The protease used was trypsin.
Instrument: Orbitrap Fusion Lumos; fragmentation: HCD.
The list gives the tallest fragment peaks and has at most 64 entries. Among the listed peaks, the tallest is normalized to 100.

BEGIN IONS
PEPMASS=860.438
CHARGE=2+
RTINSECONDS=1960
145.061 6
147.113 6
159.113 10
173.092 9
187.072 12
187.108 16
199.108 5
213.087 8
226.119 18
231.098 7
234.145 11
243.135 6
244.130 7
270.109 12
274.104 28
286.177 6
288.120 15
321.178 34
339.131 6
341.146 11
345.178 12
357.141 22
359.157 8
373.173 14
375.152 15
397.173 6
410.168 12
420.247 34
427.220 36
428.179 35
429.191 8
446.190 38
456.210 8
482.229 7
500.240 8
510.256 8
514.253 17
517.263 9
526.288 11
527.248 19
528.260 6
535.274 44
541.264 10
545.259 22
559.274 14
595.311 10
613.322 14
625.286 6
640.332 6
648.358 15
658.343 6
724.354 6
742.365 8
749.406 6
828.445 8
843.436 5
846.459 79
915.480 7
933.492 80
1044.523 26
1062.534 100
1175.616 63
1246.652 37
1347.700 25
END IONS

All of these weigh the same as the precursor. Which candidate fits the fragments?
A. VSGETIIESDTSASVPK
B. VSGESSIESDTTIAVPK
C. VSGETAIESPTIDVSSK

Answer: C
b and y ions matched to peaks: 6 for A, 5 for B and 18 for C.

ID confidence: confident, 99%
Assigned peaks:
147.113  y1
234.145  y2
321.178  y3
420.247  y4
535.274  y5
648.358  y6
749.406  y7
846.459  y8
933.492  y9
1062.534  y10
1175.616  y11
1246.652  y12
1347.700  y13
187.108  b2
244.130  b3
373.173  b4
545.259  b6
658.343  b7
517.263  y5-H2O
828.445  y8-H2O
915.480  y9-H2O
1044.523  y10-H2O
226.119  b3-H2O
456.210  b5-H2O
527.248  b6-H2O
640.332  b7-H2O
159.113  a2
345.178  a4
145.061  internal-SG
173.092  internal-TA
187.072  internal-GE
199.108  internal-PT
213.087  internal-ET-H2O
231.098  internal-ET
243.135  internal-IE
270.109  internal-GET-H2O
274.104  internal-SGE
286.177  internal-TAI
288.120  internal-GET
359.157  internal-GETA
375.152  internal-SGET
427.220  internal-IESP
526.288  internal-PTIDV
613.322  internal-PTIDVS